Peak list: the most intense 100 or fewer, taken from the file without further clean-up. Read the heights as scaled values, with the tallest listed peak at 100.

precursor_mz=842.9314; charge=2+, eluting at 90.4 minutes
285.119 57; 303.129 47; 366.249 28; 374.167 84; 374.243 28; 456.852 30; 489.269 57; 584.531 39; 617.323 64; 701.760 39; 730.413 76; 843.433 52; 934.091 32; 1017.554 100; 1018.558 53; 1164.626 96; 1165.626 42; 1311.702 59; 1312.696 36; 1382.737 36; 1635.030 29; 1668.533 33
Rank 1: SSQAFFSK(lac)LQDQVK
Confidence: likely, 75%
Lower-ranked matches: something else - long shot, 25%
Precursor neutral mass: 1683.848 Da
Annotation: 285.119 b3-H2O, 303.129 b3, 374.167 b4, 374.243 y3, 489.269 y4, 617.323 y5, 730.413 y6, 1017.554 y8, 1018.558 y8 isotope, 1164.626 y9, 1165.626 y9 isotope, 1311.702 y10, 1312.696 y10 isotope, 1382.737 y11

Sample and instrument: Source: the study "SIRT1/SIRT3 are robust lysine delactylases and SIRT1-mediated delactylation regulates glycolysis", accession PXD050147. Biological source: Homo sapiens. Recorded for this sample: strain: HepG2; material: cells; health: hepatoblastoma; genotype: SIRT1 knockout; extract: lysine lactylation peptide enrichment (pan anti-Kla). Proteins were subjected to digestion with trypsin. Instrument: Q Exactive HF; fragmentation: HCD.